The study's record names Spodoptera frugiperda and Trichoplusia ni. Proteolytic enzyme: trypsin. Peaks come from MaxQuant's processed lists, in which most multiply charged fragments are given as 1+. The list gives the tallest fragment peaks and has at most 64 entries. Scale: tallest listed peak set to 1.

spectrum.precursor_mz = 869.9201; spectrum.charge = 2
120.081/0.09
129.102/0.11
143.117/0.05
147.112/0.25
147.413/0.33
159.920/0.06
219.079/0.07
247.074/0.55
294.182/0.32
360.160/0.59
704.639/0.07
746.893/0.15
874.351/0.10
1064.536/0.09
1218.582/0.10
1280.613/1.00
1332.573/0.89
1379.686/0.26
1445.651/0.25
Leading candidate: MDLVSEEQREDIFK (confident, 99%)
PTMs: none | Molecular formula: C74H119N19O27S | Calculated monoisotopic mass: 1737.8244 Da | Precursor mass error: +0.7 ppm | Share of listed intensity explained: 87%
Explained peaks:
147.112 → y1
294.182 → y2
1064.536 → y8
1280.613 → y10
1379.686 → y11
746.893 → y12²⁺
247.074 → b2
360.160 → b3
1332.573 → b11
1445.651 → b12
129.102 → y1-H2O
219.079 → a2
120.081 → imm F